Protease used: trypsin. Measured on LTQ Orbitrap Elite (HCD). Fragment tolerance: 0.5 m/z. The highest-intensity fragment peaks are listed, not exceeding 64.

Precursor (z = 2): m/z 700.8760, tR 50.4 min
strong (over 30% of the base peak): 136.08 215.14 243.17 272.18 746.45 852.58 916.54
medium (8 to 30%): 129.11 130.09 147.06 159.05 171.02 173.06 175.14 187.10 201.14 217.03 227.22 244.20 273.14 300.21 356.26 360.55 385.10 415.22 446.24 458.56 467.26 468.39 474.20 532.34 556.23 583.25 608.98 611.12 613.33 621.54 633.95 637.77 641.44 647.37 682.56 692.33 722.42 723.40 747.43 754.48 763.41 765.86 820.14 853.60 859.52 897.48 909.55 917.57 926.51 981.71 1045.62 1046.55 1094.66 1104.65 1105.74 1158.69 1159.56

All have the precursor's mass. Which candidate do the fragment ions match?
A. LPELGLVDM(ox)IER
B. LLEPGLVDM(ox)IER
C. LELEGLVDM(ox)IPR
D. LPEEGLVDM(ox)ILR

C. Matched ions (b and y): 3 for A, 6 for B, 14 for C and 3 for D.

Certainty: 99%
Peak labels: 175.14 is y1+; 215.14 is a2+; 243.17 is b2+; 272.18 is y2+; 356.26 is b3+; 467.26 is b4-H2O+; 532.34 is y4+; 647.37 is y5+; 746.45 is y6+; 747.43 is y6+ iso1; 754.48 is b7+; 859.52 is y7+; 916.54 is y8+; 917.57 is y8+ iso1; 1045.62 is y9+; 1046.55 is y9+ iso1; 1158.69 is y10+; 1159.56 is y10+ iso1